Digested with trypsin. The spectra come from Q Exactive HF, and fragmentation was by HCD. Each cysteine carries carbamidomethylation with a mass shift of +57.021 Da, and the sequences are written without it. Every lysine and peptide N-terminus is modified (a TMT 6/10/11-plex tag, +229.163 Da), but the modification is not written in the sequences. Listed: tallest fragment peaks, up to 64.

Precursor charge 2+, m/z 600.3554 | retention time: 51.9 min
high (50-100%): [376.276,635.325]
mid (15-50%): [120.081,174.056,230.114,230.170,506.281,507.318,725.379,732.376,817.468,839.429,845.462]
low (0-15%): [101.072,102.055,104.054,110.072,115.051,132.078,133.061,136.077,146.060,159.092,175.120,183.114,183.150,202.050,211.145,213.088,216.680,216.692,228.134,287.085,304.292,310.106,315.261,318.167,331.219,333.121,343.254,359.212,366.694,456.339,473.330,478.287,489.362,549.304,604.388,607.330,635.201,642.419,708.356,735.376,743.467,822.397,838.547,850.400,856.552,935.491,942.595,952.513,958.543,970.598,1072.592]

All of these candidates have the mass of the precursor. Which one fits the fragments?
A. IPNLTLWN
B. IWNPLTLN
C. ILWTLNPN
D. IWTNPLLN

Answer: C
Count of matched b and y ions: 2 for A, 2 for B, 8 for C and 2 for D.

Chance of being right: 0.99
Fragment matches:
* 115.051 = y1-H2O
* 133.061 = y1
* 159.092 = Imm-W
* 213.088 = y2-NH3
* 230.114 = y2
* 230.170 = whole tag
* 315.261 = a1
* 343.254 = b1
* 456.339 = b2
* 642.419 = b3
* 743.467 = b4
* 838.547 = b5-H2O
* 856.552 = b5
* 942.595 = a6
* 970.598 = b6